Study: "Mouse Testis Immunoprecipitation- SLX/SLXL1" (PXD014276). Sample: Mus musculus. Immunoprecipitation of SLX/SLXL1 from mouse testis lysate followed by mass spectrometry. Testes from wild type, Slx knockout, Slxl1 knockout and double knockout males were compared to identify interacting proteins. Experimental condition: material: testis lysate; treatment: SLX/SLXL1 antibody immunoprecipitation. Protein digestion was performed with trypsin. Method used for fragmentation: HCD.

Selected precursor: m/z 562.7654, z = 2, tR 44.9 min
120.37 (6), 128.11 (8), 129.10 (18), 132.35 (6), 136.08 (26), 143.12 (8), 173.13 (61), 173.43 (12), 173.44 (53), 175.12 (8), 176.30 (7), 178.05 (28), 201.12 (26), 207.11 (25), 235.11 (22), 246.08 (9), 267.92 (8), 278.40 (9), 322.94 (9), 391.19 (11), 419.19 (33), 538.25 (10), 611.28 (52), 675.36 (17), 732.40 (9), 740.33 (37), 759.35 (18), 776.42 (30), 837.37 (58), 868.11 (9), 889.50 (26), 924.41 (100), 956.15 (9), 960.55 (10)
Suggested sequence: TVSPEGYSER
How sure: 0.99
Modifications: none; Elemental formula: C47H73N13O19; Mass error: +1.5 ppm; Intensity explained: 53%; Bond coverage: 6 of 9; Source protein: NK-tumor recognition protein (Nktr, P30415); Species: Mus musculus; Measured neutral mass: 1123.516 Da; Order not fixed by the main ion series: T1-V2, G6-Y7, S8-E9
Fragment annotation:
* 175.12 = y1
* 391.19 = y3
* 611.28 = y5
* 740.33 = y6
* 837.37 = y7
* 419.19 = y7++
* 924.41 = y8
* 201.12 = b2
* 173.13 = a2
* 136.08 = Imm-Y